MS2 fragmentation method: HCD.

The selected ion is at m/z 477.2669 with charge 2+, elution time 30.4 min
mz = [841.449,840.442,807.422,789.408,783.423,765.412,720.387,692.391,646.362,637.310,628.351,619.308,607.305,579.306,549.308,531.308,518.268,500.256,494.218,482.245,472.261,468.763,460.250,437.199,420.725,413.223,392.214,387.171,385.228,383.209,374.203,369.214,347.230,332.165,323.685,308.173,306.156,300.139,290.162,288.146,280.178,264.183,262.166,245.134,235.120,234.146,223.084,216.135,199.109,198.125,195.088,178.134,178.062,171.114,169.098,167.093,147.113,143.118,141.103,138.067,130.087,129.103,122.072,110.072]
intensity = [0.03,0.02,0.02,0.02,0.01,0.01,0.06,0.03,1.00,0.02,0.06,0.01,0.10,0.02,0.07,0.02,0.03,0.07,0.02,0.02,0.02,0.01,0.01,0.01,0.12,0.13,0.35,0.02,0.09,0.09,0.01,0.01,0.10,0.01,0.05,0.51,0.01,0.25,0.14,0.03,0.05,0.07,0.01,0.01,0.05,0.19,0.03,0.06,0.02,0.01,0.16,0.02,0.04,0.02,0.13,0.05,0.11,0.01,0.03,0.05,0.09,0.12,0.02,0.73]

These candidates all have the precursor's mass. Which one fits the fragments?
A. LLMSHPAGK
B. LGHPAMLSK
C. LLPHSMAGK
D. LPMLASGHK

LGHPAMLSK, candidate B.

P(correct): 99%
Fragment matches:
646.36 y6
110.07 immonium H
308.17 b3
392.21 y7++
300.14 int PAM
234.15 y2
195.09 int GH
290.16 b3-H2O
413.22 int PAML
169.10 int PA
129.10 y1-H2O
420.73 y8++
147.11 y1
347.23 y3
607.31 b6
383.21 y7-H2O++
130.09 y1-NH3
549.31 y5
500.26 int PAMLS
216.14 y2-H2O
628.35 y6-H2O
720.39 b7
280.18 a3
167.09 int GH-CO
235.12 int HP
323.69 y6++
692.39 a7
141.10 int PA-CO
840.44 y8
579.31 a6
807.42 b8
171.11 b2
789.41 b8-H2O
783.42 y7
765.41 y7-H2O
245.13 int ML
143.12 a2
306.16 int HPA
437.20 int HPAM
332.17 int MLS